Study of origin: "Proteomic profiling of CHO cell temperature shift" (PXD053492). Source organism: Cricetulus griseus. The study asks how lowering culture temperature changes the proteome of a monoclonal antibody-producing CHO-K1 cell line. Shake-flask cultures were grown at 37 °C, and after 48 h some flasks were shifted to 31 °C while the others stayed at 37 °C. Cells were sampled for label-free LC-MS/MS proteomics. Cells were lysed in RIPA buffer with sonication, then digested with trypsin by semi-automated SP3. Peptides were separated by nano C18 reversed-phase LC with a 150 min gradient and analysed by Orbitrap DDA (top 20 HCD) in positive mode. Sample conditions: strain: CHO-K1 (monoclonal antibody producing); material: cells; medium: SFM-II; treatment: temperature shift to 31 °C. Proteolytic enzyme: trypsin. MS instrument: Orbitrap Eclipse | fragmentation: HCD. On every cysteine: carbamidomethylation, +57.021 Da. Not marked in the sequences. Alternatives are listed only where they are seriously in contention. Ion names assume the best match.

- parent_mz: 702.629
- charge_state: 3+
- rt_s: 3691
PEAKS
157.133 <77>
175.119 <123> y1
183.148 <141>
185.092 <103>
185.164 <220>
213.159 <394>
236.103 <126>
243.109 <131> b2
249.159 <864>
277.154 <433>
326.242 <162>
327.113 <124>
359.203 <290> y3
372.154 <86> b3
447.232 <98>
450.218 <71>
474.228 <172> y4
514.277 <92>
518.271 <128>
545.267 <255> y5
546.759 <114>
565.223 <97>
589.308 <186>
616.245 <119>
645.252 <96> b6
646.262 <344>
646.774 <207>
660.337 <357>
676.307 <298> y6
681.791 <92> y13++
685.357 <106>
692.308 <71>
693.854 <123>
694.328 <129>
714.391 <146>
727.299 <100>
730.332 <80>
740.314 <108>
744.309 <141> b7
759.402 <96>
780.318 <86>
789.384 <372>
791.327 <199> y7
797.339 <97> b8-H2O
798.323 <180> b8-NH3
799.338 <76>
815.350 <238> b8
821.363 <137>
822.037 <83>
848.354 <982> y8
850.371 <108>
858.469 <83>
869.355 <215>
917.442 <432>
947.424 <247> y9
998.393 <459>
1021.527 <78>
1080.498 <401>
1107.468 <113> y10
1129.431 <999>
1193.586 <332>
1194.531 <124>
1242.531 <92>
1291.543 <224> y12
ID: NQEGSEVAPSCVGDMADSPR
Reliability: 0.99
Other candidates: -
Modified residues: only the fixed ones | Formula: C82H132N26O35S2 | Monoisotopic mass: 2104.8790 Da | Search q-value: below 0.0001 | Order not fixed by the main ion series: N1-Q2, G4-E6, P9-S10, S18-P19